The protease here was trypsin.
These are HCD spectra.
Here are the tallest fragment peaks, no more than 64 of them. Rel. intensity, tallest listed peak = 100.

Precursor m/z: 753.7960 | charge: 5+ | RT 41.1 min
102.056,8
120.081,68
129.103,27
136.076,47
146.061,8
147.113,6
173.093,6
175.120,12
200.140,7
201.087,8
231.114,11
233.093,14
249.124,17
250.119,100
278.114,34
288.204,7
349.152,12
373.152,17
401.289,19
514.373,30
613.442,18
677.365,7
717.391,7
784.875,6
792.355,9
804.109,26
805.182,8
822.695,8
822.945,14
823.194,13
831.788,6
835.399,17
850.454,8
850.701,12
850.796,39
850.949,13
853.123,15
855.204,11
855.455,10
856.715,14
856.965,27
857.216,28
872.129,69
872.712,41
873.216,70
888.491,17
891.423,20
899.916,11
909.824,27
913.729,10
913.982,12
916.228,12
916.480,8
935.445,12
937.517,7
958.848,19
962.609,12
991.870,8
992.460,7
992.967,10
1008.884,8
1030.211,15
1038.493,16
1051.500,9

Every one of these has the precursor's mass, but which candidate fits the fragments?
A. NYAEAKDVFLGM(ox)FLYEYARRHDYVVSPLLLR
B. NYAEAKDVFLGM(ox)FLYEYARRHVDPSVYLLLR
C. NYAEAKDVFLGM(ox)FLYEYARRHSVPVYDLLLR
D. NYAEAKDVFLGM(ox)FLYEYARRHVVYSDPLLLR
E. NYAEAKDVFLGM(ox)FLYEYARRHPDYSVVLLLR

Chosen: E (NYAEAKDVFLGM(ox)FLYEYARRHPDYSVVLLLR). Ion matches (b and y): 17 for A, 17 for B, 17 for C, 17 for D and 20 for E.

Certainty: 99%
Peak assignments:
| m/z | ion |
|---|---|
| 102.056 | imm(E) |
| 120.081 | imm(F) |
| 136.076 | imm(Y) |
| 173.093 | int. AE-28 |
| 175.120 | y1 |
| 200.140 | int. AK |
| 201.087 | int. AE |
| 250.119 | a2 |
| 278.114 | b2 |
| 288.204 | y2 |
| 349.152 | b3 |
| 401.289 | y3 |
| 514.373 | y4 |
| 613.442 | y5 |
| 717.391 | y17(3+) |
| 792.355 | b7 |
| 804.109 | y19(3+) |
| 853.123 | y20(3+) |
| 872.129 | y21(3+) |
| 891.423 | b8 |
| 909.824 | y22(3+) |
| 958.848 | y23(3+) |
| 962.609 | y8 |
| 991.870 | y24(3+) |
| 1030.211 | y25(3+) |
| 1038.493 | b9 |
| 1051.500 | b26(3+) |